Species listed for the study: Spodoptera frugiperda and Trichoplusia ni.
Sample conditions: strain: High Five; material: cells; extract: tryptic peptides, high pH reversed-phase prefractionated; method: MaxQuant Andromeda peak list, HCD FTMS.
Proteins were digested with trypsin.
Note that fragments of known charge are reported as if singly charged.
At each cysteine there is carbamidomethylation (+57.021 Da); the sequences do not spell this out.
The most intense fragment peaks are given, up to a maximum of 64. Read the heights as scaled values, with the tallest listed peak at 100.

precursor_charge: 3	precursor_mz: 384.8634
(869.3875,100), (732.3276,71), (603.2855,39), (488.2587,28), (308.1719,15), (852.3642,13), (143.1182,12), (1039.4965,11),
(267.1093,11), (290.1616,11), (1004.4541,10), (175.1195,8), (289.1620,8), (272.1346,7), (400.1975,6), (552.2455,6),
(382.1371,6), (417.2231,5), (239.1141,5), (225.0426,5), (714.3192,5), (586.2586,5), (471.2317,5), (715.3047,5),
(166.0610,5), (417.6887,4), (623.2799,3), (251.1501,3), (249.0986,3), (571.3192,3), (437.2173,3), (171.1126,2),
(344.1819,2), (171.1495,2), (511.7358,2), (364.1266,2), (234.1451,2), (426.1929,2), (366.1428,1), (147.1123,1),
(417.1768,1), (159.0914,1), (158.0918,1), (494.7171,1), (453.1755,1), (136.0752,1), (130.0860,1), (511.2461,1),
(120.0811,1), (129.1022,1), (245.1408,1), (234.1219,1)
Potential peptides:
#1 LGIHEDAQNR, probability 0.99
Chemical formula: C47H77N17O17
Calculated monoisotopic mass: 1151.5683 Da
Mass error: +0.0 ppm
Matched intensity: 86%
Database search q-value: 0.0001
Source protein: Heat shock protein 83 (LOC113496266, A0A7E5VSK5)
Protein positions: 438-447
Stretches of unproven order: none
Peak assignments: a2 at 143.1182 | y1-NH3 at 158.0918 | b2 at 171.1126 | y1 at 175.1195 | internal-HE-CO at 239.1141 | internal-HE-H2O at 249.0986 | internal-IH at 251.1501 | internal-HE at 267.1093 | y2-NH3 at 272.1346 | y2 at 289.1620 | internal-GIH at 308.1719 | internal-HED-H2O at 364.1266 | internal-HED at 382.1371 | y3-NH3 at 400.1975 | y3 at 417.2231 | y7-H2O++ at 426.1929 | internal-GIHE at 437.2173 | internal-HEDA at 453.1755 | y4-NH3 at 471.2317 | y4 at 488.2587 | y9-H2O++ at 511.2461 | y9-NH3++ at 511.7358 | y5-NH3 at 586.2586 | y5 at 603.2855 | y6-H2O at 714.3192 | y6-NH3 at 715.3047 | y6 at 732.3276 | y7-NH3 at 852.3642 | y7 at 869.3875 | y9 at 1039.4965